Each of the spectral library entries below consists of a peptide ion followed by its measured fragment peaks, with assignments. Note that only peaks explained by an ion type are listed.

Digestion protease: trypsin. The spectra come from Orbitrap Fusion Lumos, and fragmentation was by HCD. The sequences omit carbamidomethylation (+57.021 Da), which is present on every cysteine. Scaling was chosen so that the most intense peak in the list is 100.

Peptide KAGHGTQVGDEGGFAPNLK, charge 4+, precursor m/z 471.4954
102.056 11 imm. E
120.082 100 imm. F
129.103 30 y(1)-H2O
130.087 4 y(1)-NH3
147.114 13 y(1)
173.057 4 GD internal
177.104 14 GF-CO internal
183.114 7 b(2)-NH3
184.110 4 PN-CO internal
187.073 4 EG internal
191.120 12 FA-CO internal
200.140 7 b(2)
205.099 6 GF internal
212.105 39 PN internal
219.115 4 FA internal
228.136 7 QV internal
230.115 3 TQ internal
236.151 13 y(4)^2
242.187 5 y(2)-H2O
245.080 7 DE internal
260.200 19 y(2)
271.672 3 y(5)^2
272.125 4 VGD internal
283.142 4 APN internal
302.101 6 GDE internal
325.190 22 PNL internal
331.678 4 b(7)-H2O^2
332.168 7 b(7)-NH3^2
340.678 17 b(7)^2
357.218 5 y(3)-NH3
359.123 5 GDEG internal
374.244 15 y(3)
376.218 9 b(4)-H2O
381.209 4 b(8)-H2O^2
381.705 3 b(8)-NH3^2
390.215 13 b(8)^2
394.222 8 b(4)
410.210 4 b(9)-NH3^2
418.728 11 b(9)^2
454.271 8 y(4)-NH3
467.235 7 precursor-NH3^4
467.732 9 b(10)-NH3^2
476.240 59 b(10)^2
540.762 11 b(11)^2
542.336 58 y(5)
569.267 12 b(12)^2
588.782 9 b(13)-H2O^2
597.782 21 b(13)^2
657.327 3 y(13)-H2O^2
662.342 4 b(7)-H2O
663.331 4 b(7)-NH3
680.352 18 b(7)
689.404 14 y(6)
746.428 10 y(7)
779.419 12 b(8)
803.457 7 y(8)
836.448 5 b(9)
951.481 10 b(10)
1194.568 8 b(13)
Estimated confidence: 99%